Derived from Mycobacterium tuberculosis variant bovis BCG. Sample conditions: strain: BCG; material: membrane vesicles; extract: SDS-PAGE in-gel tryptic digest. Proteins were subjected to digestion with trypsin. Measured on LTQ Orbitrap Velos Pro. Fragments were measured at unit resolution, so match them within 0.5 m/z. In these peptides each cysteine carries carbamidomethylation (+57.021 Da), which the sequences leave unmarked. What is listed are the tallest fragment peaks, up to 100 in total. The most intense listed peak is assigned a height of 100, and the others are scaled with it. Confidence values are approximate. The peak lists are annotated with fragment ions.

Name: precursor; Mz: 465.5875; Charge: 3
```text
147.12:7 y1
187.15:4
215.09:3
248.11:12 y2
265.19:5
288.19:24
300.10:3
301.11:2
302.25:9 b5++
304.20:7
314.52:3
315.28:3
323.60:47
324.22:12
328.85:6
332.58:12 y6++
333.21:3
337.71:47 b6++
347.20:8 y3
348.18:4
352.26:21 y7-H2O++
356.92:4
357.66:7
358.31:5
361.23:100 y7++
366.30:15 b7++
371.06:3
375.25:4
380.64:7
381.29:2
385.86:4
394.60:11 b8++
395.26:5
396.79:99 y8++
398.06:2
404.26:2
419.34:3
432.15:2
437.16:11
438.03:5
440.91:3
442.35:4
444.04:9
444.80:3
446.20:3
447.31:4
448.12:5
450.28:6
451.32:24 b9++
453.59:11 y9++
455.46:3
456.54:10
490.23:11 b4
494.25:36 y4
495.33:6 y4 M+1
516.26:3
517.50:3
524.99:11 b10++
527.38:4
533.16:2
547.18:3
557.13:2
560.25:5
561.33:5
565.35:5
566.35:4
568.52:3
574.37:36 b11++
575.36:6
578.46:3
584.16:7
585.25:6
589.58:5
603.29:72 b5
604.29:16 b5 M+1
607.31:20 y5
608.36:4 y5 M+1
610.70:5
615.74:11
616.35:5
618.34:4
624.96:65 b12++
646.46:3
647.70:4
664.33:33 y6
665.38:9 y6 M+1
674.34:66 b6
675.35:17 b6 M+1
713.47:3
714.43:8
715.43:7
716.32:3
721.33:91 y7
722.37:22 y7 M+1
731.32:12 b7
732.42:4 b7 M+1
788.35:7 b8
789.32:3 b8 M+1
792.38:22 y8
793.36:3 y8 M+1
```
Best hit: FRDALAGGLM(ox)VTK (confidence 99%)
Mods: oxidation on M10 | Formula: C61H103N17O18S | Intensity explained: 72% | Bond coverage: 9 of 12 | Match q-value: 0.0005 | Protein: Transcriptional regulator MraZ (mraZ, P9WJN9) | Organism: Mycobacterium tuberculosis | Residues whose order the peaks leave open: F1-A4